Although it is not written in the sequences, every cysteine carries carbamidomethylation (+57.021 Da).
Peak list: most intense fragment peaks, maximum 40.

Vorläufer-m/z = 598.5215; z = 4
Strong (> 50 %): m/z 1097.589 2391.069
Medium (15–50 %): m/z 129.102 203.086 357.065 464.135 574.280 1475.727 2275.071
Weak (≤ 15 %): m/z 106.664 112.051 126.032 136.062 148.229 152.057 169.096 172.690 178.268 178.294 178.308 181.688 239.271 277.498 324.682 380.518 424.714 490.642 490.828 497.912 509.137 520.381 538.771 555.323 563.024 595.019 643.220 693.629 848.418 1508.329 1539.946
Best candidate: KTS(+79.97)M(+15.99)DEKPAMEAKPDVTMGTK - 0.25; alternatively KT(+79.97)SM(+15.99)DEKPAMEAKPDVTMGTK - 0.20; alternatively KT(+79.97)SMDEKPAM(+15.99)EAKPDVTMGTK - 0.10
Annotation, assuming the first:
ion	m/z
y1-H2O	129.102
y8²⁺	424.714
y8	848.418
y14	1475.727
p	2391.069

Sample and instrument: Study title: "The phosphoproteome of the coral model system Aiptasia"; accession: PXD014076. The biological source of the sample is Exaiptasia diaphana. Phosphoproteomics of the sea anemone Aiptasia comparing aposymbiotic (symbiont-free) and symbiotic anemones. Recorded for this sample: material: whole anemones; extract: TiO2 phosphopeptide enrichment after high pH fractionation. The protease here was trypsin. The peak lists were processed by MaxQuant, which moves fragments of known charge to their 1+ m/z.